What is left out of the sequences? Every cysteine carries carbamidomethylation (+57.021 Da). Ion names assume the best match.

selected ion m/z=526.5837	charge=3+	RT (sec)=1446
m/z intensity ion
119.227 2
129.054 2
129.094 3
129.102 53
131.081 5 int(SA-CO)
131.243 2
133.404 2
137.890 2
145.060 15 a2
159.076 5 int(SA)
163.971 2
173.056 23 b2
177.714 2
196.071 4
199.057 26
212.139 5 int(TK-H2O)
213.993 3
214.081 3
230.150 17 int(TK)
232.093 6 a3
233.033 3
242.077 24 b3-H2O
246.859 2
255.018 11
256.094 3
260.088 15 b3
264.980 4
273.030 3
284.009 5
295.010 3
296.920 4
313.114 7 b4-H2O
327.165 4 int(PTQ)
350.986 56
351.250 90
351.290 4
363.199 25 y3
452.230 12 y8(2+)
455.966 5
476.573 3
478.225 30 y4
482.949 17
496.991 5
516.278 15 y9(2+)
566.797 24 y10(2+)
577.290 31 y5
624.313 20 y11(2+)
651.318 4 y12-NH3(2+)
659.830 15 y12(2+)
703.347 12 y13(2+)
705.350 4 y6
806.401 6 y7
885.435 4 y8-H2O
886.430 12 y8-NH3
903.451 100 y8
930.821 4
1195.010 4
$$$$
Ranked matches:
#1 DGSADTKPTQVDTSR (99%)
Mods: none; Calculated mass: 1576.7329 Da; Precursor mass error: -2.3 ppm; Share of listed intensity explained: 57%; Bond coverage: 11 of 14; Source protein: Leucine-rich repeat neuronal protein 1 (LRRN1, Q6UXK5); Species: Homo sapiens; Observed mass: 1576.729 Da; Order not shown by the fragments: D1-G2, T13-R15

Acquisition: Derived from Homo sapiens. The protease used was trypsin. Fragmentation was done with HCD.